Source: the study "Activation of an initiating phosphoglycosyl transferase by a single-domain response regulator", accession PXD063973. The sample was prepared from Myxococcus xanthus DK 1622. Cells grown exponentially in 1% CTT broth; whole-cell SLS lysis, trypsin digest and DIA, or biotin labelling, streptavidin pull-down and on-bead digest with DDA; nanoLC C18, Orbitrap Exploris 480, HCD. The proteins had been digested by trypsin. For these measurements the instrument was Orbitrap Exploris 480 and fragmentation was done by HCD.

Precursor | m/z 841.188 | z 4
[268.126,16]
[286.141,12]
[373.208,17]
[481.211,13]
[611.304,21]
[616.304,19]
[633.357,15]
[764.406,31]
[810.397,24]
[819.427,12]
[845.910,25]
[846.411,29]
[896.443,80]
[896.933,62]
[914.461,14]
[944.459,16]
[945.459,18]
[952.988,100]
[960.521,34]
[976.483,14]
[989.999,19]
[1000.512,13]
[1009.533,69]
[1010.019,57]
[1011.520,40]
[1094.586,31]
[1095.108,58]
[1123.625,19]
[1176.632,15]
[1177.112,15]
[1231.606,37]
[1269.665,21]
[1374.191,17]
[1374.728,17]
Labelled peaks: [(952.99, "y16++"), (896.44, "y15++"), (1009.53, "y17++"), (1011.52, "b10"), (1231.61, "b12"), (960.52, "y8"), (764.41, "y6"), (1094.59, "y19++"), (846.41, "y14++ 13C"), (845.91, "y14++"), (810.40, "y13++"), (611.30, "int. PSTPLD"), (373.21, "y3"), (1374.19, "y24++"), (944.46, "y16-NH3++"), (633.36, "y5"), (1000.51, "y17-H2O++"), (286.14, "int. PST")]
Sequence: VVMPSTPLDAYGLLITAC[Carbamidomethyl]QEKNPVMFLEPK
Confidence: probable, 90%
Formula: C152H245N35O44S3; Monoisotopic mass: 3360.7172 Da; Intensity explained: 61%; Cleavages seen: 13 of 29; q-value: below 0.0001; Taxon: Myxococcus xanthus; Precursor neutral mass: 3360.723 Da